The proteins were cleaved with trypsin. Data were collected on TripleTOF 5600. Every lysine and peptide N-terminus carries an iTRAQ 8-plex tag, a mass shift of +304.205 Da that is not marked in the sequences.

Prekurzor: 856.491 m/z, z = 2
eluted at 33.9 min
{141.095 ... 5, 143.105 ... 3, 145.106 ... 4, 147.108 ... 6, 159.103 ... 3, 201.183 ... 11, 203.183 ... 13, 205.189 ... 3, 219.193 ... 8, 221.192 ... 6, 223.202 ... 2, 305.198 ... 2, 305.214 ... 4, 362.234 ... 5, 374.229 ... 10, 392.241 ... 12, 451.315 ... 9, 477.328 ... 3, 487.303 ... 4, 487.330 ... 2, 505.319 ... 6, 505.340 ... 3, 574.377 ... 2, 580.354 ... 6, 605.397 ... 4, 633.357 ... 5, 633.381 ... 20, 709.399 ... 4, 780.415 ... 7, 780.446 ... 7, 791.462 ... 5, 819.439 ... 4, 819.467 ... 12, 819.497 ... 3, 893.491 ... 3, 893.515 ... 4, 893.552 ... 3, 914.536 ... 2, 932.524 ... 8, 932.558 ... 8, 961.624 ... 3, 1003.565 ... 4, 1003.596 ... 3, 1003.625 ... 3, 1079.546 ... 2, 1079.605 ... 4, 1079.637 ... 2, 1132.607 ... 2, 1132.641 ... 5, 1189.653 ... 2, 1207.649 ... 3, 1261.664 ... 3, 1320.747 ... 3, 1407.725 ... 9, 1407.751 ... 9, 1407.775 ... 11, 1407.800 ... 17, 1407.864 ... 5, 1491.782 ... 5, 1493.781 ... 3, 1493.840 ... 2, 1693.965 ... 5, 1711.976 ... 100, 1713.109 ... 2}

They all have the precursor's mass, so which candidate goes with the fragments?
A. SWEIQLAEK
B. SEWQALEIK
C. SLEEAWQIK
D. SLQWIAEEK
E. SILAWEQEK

D, which is SLQWIAEEK. Match counts for b and y ions: 6 for A, 4 for B, 6 for C, 16 for D and 8 for E.

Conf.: very strong, 99%
Matched peaks: 305.214 is intact tag; 392.241 is b1+; 451.315 is y1+; 477.328 is a2+; 487.330 is b2-H2O+; 505.319 is b2+; 580.354 is y2+; 605.397 is a3+; 633.381 is b3+; 709.399 is y3+; 780.446 is y4+; 791.462 is a4+; 819.467 is b4+; 893.515 is y5+; 914.536 is b5-H2O+; 932.558 is b5+; 1003.596 is b6+; 1079.605 is y6+; 1132.641 is b7+; 1189.653 is y7-H2O+; 1207.649 is y7+; 1261.664 is b8+; 1320.747 is y8+; 1711.976 is parent+